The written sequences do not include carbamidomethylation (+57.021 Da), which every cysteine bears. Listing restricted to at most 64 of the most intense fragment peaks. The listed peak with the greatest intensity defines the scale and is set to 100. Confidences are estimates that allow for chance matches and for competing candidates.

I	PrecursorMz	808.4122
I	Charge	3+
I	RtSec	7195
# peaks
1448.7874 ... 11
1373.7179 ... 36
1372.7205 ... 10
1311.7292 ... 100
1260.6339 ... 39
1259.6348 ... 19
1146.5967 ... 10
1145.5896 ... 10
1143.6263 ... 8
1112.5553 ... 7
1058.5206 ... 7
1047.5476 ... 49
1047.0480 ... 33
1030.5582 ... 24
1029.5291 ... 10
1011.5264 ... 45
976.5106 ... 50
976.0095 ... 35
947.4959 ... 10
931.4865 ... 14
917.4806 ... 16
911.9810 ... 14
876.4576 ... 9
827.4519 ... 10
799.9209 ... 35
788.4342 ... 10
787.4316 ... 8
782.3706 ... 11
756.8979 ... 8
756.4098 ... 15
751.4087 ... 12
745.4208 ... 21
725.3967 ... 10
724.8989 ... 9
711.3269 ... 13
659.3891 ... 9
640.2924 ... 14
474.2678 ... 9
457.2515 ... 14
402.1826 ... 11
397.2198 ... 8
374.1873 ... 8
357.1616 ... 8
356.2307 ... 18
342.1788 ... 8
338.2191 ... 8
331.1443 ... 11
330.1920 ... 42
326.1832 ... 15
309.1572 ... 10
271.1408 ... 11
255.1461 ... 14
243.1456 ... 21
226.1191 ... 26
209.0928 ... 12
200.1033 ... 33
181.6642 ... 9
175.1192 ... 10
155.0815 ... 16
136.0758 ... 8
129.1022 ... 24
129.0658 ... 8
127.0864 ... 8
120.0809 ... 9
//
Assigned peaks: 175.1192 (y1 +R) | 745.4208 (y7) | 931.4865 (y9 +AD) | 1030.5582 (y10 +V) | 1143.6263 (y11 +L) | 1311.7292 (y13 +PA) | 1448.7874 (y14 +H) | 724.8989 (y14(2+)) | 876.4576 (y17(2+) +TMA) | 911.9810 (y18(2+) +A) | 947.4959 (y19(2+) +A) | 976.0095 (y20(2+) +G) | 1011.5264 (y21(2+) +A) | 1047.0480 (y22(2+) +A) | 1112.5553 (y23(2+) +M) | 129.0658 (b2 +GA) | 200.1033 (b3 +A) | 331.1443 (b4 +M) | 402.1826 (b5 +A) | 255.1461 (y2-NH3) | 751.4087 (y15-H2O(2+)) | 374.1873 (a5) | 271.1408 (int(AAGA)) | 725.3967 (y14(2+)+i) | 976.5106 (y20(2+)+i) | 1047.5476 (y22(2+)+i)
Match: GAAMAAGAATMAHPALVADATTSLPR (0.99)
Modified residues: none | Molecular formula: C102H171N31O33S2 | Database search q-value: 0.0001 | Taxon: Mycobacterium tuberculosis | Neutral mass: 2422.215 Da | Order not shown by the fragments: G1-A2, T10-A12, P14-A15, A18-D19, A20-P25

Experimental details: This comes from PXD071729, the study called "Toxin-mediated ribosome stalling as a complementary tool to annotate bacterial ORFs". Sample: Mycobacterium tuberculosis H37Rv. Peptides were produced with trypsin as the protease. MS used: Orbitrap Eclipse.